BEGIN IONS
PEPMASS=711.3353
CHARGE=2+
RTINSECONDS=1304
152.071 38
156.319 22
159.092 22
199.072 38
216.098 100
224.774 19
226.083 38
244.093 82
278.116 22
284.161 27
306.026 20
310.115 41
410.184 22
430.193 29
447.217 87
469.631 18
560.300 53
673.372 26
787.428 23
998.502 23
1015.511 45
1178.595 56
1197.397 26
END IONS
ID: NEYNNNLINGEK (90%)
Elemental formula: C59H92N18O23; Precursor error: -1.6 ppm; Share of listed intensity explained: 52%; Bonds covered: 5 of 11; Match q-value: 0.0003; Order not shown by the fragments: N1-E2, N6-L7, N9-K12
Interpreted peaks:
216.098: a2
226.083: b2-H2O
244.093: b2
430.193: y4-NH3
447.217: y4
560.300: y5
787.428: y7
1015.511: y9

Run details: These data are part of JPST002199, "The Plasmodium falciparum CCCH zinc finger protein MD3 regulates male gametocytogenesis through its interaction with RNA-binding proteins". The study asks how the CCCH zinc finger protein MD3 controls male gametocyte development in Plasmodium falciparum. Proximity labelling (BioID) of MD3 in gametocytes, followed by mass spectrometry of the biotinylated proteins, was used to map its interaction network. Sample details: organism: Plasmodium falciparum. Enzyme used for proteolysis: trypsin. Peptides were fragmented with HCD.